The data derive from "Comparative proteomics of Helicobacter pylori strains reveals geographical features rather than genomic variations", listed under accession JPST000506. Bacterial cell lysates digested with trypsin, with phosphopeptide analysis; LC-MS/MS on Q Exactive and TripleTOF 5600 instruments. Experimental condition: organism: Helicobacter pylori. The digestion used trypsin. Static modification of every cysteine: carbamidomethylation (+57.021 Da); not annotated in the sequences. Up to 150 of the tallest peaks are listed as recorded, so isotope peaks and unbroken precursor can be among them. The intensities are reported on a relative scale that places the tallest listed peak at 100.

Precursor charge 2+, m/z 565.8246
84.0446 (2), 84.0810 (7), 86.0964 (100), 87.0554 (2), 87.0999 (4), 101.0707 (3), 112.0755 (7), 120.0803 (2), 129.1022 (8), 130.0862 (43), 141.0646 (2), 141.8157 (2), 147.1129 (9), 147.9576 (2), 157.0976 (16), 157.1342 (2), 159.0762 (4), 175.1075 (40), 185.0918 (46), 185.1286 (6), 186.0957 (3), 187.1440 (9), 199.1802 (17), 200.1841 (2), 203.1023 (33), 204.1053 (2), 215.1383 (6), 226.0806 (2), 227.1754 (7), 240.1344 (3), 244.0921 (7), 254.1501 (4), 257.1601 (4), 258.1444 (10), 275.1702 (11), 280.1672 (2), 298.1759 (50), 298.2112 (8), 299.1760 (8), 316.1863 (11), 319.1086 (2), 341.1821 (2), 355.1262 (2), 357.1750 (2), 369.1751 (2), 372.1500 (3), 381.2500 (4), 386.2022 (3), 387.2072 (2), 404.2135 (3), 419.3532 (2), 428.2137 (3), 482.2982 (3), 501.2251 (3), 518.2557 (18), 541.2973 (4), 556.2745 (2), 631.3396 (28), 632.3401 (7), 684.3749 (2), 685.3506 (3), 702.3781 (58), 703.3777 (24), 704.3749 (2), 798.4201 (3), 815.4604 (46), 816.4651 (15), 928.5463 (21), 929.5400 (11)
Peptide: TTLLALNEQK (0.99)
Modified residues: none
Elemental formula: C49H87N13O17
Calculated mass: 1129.6343 Da
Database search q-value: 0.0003
Measured neutral mass: 1129.635 Da
Fragment annotation:
- 86.0964: Imm-L/I
- 702.3781: y6
- 298.1759: b3-H2O
- 185.0918: b2-H2O
- 815.4604: y7
- 130.0862: y1-NH3
- 175.1075: a2
- 203.1023: b2
- 631.3396: y5
- 703.3777: y6 M+1
- 928.5463: y8
- 518.2557: y4
- 199.1802: int(LL-CO)
- 816.4651: y7 M+1
- 316.1863: b3
- 275.1702: y2
- 258.1444: y2-NH3
- 147.1129: y1
- 187.1440: int(TL-CO)
- 299.1760: b3-H2O M+1
- 129.1022: y1-H2O
- 298.2112: int(LLA)
- 244.0921: int(NE)
- 227.1754: int(LL)
- 84.0810: Imm-K-NH3
- 632.3401: y5 M+1
- 215.1383: int(TL)
- 185.1286: int(LA)
- 257.1601: y2-H2O
- 87.0999: Imm-L/I M+1
- 372.1500: int(NEQ)
- 428.2137: int(ALNE)
- 101.0707: Imm-Q
- 386.2022: y3-H2O
- 404.2135: y3
- 482.2982: b5-H2O
- 685.3506: y6-NH3
- 501.2251: y4-NH3
- 186.0957: b2-H2O M+1
- 84.0446: Imm-E-H2O
- 157.1342: int(LA-CO)
- 204.1053: b2 M+1
- 704.3749: y6 M+2
- 87.0554: Imm-N
- 357.1750: int(LNE)
- 200.1841: int(LL-CO) M+1
- 226.0806: int(NE-H2O)